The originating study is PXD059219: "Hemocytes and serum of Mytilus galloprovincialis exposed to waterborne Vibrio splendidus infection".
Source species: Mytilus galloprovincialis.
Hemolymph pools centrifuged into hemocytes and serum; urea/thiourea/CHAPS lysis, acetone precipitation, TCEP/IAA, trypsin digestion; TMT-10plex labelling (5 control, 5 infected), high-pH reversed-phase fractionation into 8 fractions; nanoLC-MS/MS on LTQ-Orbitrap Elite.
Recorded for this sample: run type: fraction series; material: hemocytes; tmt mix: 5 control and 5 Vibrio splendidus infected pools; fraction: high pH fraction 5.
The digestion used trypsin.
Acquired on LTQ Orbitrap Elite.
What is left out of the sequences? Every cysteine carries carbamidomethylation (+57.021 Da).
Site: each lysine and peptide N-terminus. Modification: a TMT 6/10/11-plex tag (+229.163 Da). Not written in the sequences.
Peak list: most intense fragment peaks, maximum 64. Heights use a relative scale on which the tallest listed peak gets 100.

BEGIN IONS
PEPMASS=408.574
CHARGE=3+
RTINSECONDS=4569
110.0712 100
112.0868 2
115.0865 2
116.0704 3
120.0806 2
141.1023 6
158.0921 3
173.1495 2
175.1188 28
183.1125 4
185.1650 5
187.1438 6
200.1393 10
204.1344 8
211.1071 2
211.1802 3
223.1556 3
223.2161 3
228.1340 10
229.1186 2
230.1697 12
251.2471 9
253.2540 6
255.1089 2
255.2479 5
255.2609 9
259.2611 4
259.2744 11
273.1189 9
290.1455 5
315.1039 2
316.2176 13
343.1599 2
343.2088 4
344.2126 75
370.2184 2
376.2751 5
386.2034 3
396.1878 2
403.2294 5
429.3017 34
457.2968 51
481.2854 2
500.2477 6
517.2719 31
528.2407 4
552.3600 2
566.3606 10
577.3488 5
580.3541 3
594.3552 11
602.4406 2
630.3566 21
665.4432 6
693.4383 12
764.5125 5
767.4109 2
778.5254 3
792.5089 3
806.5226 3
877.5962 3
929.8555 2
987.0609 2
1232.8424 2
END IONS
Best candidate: NLHINLDR, 99%
Modified residues: only the fixed ones
Formula: C50[13C]4H91N16[15N]O15
Share of listed intensity explained: 73%
Cleavages seen: 7 of 7
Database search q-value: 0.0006
From protein: RNA-binding protein 8A (MGAL_10B084074, A0A8B6DT66)
Protein positions: 102-109
Species: Mytilus galloprovincialis
Peak assignments: 175.1188 is y1 | 290.1455 is y2 | 403.2294 is y3 | 517.2719 is y4 | 630.3566 is y5 | 767.4109 is y6 | 344.2126 is b1 | 457.2968 is b2 | 594.3552 is b3 | 158.0921 is y1-NH3 | 273.1189 is y2-NH3 | 386.2034 is y3-NH3 | 500.2477 is y4-NH3 | 316.2176 is a1 | 429.3017 is a2 | 566.3606 is a3 | 200.1393 is int IN-CO | 228.1340 is int IN | 229.1186 is int LD | 343.1599 is int NLD | 110.0712 is imm H | 112.0868 is imm R-NH3 | 230.1697 is intact tag